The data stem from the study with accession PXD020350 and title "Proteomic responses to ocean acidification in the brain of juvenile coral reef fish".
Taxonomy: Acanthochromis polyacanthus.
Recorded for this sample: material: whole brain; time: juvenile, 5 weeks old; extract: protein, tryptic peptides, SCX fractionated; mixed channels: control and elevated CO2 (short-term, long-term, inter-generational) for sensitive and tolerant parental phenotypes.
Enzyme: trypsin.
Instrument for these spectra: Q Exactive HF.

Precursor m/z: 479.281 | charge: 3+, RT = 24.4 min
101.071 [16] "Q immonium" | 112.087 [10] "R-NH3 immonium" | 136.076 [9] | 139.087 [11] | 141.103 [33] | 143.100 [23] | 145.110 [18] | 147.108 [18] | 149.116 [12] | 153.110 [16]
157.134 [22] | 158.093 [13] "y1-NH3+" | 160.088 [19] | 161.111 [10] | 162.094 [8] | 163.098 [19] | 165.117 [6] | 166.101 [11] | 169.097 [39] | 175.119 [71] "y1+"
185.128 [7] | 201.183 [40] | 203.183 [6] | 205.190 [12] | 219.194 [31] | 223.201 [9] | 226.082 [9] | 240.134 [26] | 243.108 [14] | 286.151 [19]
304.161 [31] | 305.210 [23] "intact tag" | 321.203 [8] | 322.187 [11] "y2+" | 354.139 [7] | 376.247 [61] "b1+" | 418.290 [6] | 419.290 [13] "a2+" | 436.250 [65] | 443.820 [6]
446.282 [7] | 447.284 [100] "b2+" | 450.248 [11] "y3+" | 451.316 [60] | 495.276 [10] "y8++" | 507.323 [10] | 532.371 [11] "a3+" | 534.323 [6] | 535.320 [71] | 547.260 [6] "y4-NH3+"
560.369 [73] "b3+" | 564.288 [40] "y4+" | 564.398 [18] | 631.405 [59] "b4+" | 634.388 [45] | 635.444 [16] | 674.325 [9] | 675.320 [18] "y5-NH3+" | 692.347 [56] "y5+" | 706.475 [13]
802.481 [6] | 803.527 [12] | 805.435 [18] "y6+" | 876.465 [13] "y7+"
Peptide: [+304.2054]-AALAIQNQFR, probability 99%
Share of listed intensity explained: 43%; Cleavages seen: 9 of 9; From protein: Si:dkey-46i9.1 (A0A3Q1GJR3); Measured neutral mass: 1434.821 Da; Order taken from the database: none
Probably co-isolated: [+304.2054]-MVVPAALK[+304.2054]/3 at m/z 479.64, with y1+ at 451.316 | b2+ at 535.320 | y2+ at 564.398 | b3+ at 634.388 | y4+ at 706.475 | b5+ at 802.481 | y5+ at 803.527